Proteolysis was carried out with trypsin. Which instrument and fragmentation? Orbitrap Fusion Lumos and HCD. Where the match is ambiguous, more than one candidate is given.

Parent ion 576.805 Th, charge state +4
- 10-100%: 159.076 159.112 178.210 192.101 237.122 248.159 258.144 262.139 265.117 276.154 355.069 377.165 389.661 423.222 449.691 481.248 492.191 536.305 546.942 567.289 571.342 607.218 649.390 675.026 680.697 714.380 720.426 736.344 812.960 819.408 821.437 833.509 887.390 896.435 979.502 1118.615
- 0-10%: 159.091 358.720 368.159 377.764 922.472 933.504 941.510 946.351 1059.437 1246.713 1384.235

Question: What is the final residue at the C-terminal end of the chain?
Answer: That is lysine (K).

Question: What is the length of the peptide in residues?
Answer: The peptide is 20 residues long.

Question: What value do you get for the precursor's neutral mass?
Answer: Result 2303.191 Da; calc: (m/z − 1.00728) × 4.

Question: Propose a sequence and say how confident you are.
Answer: YTGTEQQHLKGNNIALIFEK - 0.99

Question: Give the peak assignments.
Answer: 159.076 int TG; 237.122 a2; 258.144 y2-H2O; 265.117 b2; 276.154 y2; 423.222 y3; 536.305 y4; 649.390 y5; 680.697 y18³⁺; 714.380 y19³⁺; 720.426 y6; 736.344 b13²⁺; 812.960 y14²⁺; 819.408 b15-H2O²⁺; 833.509 y7; 1118.615 y10; 1246.713 y11

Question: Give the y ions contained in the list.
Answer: y2, y3, y4, y5, y6, y7, y10, y11, y14, y18 and y19.

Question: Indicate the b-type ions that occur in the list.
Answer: b2 and b13.